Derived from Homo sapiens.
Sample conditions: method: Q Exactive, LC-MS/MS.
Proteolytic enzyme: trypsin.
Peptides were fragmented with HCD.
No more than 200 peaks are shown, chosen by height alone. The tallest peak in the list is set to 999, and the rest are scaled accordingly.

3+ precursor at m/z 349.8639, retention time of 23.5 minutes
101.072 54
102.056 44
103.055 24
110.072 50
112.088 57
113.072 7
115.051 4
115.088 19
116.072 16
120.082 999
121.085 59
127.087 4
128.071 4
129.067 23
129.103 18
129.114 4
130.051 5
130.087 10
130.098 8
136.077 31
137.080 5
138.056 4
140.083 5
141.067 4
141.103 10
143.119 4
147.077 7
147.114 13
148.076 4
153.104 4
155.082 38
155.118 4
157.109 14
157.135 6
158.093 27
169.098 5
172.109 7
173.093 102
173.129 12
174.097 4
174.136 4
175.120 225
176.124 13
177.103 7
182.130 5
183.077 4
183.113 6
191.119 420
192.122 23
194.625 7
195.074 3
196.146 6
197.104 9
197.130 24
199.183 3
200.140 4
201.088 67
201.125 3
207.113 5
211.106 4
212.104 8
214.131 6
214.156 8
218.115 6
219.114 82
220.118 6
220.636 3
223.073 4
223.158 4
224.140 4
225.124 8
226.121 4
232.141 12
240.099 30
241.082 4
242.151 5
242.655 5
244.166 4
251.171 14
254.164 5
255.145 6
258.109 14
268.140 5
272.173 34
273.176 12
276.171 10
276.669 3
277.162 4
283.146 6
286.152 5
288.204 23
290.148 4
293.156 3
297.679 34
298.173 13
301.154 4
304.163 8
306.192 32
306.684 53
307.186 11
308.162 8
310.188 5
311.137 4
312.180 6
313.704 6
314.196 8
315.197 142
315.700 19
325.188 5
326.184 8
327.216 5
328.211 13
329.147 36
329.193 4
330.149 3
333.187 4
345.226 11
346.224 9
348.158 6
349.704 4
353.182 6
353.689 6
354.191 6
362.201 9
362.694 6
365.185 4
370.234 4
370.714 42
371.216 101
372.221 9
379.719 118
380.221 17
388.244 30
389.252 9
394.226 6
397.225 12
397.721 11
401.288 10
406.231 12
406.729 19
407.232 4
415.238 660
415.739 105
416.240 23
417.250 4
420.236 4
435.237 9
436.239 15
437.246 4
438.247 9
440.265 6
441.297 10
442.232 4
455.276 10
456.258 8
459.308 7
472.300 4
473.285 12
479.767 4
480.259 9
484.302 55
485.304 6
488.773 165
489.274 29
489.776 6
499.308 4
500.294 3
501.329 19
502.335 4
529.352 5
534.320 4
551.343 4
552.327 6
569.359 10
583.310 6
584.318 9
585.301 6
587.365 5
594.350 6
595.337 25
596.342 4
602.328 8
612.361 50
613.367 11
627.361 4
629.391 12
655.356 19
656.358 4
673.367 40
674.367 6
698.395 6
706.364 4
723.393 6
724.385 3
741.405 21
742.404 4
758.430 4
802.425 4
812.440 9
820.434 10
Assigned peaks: 120.08 imm F | 415.24 y7++ | 191.12 a2+ | 175.12 y1+ | 488.77 y8++ | 315.20 y5++ | 379.72 y6++ | 415.74 y7++ isotope | 173.09 internal-AE-CO | 371.22 y3-NH3+ | 219.11 b2+ | 201.09 internal-AE | 121.09 imm F isotope | 112.09 imm R-NH3 | 484.30 y4-NH3+ | 101.07 imm Q | 306.68 y5-NH3++ | 612.36 y5-NH3+ | 102.06 imm E | 370.71 y6-H2O++ | 329.15 internal-AEQ | 240.10 internal-EQ-H2O | 388.24 y3+ | 489.27 y8++ isotope | 158.09 y1-NH3+ | 416.24 y7++ 2nd isotope | 192.12 a2+ isotope | 741.41 y6-NH3+ | 501.33 y4+ | 406.73 y7-NH3++ | 315.70 y5++ isotope | 380.22 y6++ isotope | 251.17 y4++ | 157.11 y1-H2O+ | 258.11 internal-EQ | 176.12 y1+ isotope | 406.23 y7-H2O++ | 629.39 y5+ | 307.19 y5-NH3++ isotope | 613.37 y5-NH3+ isotope | 455.28 internal-QLGR | 372.22 y3-NH3+ isotope | 812.44 y7-NH3+ | 480.26 y8-NH3++ | 214.16 internal-QL-CO | 314.20 y2-NH3+ | 326.18 y8+++ | 194.63 y3++ | 489.78 y8++ 2nd isotope | 485.30 y4-NH3+ isotope | 214.13 internal-GR | 220.12 b2+ isotope | 348.16 internal-FAE | 327.22 internal-LGR | 242.15 internal-QL | 183.08 internal-AE-H2O | 370.23 y3-H2O+ | 277.16 y7+++ | 311.14 internal-AEQ-H2O | 174.10 internal-AE-CO isotope | 502.34 y4+ isotope | 742.40 y6-NH3+ isotope | 479.77 y8-H2O++ | 407.23 y7-NH3++ isotope | 758.43 y6+ | 129.11 imm R | 442.23 internal-AEQL | 330.15 internal-FAE-H2O
Shortlist: {"AFAEQLGRR": 0.99}
Modified residues: none
Theoretical neutral mass: 1046.5621 Da
Precursor mass error: +7.4 ppm
Share of listed intensity explained: 78%
Bond coverage: 7 of 8
Protein: Probable D-lactate dehydrogenase, mitochondrial (LDHD, Q86WU2)
Measured neutral mass: 1046.570 Da
Order not fixed by the main ion series: G7-R8